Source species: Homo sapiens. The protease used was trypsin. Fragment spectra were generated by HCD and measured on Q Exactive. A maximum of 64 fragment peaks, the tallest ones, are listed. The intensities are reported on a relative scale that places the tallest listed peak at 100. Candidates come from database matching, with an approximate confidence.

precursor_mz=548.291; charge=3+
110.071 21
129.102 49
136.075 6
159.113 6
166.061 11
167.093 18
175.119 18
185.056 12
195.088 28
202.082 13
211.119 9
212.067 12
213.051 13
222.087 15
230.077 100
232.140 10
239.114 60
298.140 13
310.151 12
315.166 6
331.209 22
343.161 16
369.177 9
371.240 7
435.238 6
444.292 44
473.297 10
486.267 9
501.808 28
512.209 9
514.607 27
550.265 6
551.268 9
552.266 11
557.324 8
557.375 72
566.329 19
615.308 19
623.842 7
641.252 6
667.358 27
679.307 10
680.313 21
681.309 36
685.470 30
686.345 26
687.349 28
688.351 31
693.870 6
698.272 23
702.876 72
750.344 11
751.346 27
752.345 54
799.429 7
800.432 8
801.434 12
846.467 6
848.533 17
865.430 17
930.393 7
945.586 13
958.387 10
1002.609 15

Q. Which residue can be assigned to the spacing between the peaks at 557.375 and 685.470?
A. The gap equals 128.095 and corresponds to lysine (K), which has a residue mass of 128.095.

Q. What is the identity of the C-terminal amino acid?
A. Arginine, written R.

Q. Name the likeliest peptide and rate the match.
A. THASDEGPYKLIVGR
Match probability: 99%

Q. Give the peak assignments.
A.
y5 557.375
y13²⁺ 702.876
b2 239.114
y4 444.292
y6 685.470
y9²⁺ 501.808
y12²⁺ 667.358
y14³⁺ 514.607
b7 698.272
y3 331.209
imm. H 110.071
y10²⁺ 566.329
y1 175.119
y7 848.533
y9 1002.609
y8 945.586
b3 310.151
y2 232.140
b9 958.387
y8²⁺ 473.297
b5 512.209
a2 211.119
y10-H2O²⁺ 557.324
y11²⁺ 623.842
a9 930.393
imm. Y 136.075
y13-H2O²⁺ 693.870
b6 641.252
Further peaks fit a co-eluting peptide: DNLAEDIM(+15.99)R/2 at m/z 546.75, with b2 230.077, b3 343.161, y3 435.238, y4 550.265, y5 679.307, y6 750.344